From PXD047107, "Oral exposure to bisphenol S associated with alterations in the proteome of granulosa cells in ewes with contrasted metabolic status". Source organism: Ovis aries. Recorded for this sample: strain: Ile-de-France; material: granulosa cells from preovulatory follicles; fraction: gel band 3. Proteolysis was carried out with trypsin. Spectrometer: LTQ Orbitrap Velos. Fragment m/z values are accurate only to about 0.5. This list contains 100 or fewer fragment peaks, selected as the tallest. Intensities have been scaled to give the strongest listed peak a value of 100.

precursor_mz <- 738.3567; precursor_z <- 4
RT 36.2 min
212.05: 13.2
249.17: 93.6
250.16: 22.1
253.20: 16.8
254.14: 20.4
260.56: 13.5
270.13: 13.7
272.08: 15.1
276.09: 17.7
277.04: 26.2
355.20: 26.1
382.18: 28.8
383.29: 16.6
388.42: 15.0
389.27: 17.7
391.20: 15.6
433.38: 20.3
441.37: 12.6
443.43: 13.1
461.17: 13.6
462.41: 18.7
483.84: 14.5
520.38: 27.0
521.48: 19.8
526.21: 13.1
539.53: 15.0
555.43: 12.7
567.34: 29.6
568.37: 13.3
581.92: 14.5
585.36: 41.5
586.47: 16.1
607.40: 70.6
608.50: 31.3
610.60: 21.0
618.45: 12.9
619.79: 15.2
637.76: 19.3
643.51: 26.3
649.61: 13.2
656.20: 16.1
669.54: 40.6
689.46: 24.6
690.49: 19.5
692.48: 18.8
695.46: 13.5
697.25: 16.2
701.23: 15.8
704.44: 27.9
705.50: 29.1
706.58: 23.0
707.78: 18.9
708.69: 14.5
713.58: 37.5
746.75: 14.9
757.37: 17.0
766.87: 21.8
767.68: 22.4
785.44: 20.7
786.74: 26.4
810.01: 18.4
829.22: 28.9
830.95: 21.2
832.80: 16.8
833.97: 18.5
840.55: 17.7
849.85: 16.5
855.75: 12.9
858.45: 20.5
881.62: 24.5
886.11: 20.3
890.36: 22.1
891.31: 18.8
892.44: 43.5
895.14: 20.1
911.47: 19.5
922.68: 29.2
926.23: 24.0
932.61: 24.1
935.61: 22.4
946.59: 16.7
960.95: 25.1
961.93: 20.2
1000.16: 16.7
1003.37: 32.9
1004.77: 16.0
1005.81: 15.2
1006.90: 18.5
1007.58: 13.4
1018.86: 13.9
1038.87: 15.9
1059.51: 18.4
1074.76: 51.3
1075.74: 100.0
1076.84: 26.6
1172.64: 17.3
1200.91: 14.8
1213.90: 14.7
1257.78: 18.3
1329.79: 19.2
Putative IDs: {"YIC[Carbamidomethyl]DHQDALSSKLKEC[Propionamide]C[Carbamidomethyl]DKPVLEK": 0.60}
Observed mass: 2949.398 Da
Fragment annotation: 249.17: a2; 276.09: y2; 277.04: b2; 389.27: y3; 567.34: y5-H2O; 568.37: y5-H2O M+1; 585.36: y5; 586.47: y5 M+1; 695.46: y6-H2O; 713.58: y6; 892.44: y22^3 or b22^3; 895.14: b15^2; 1003.37: b8; 1257.78: y21^2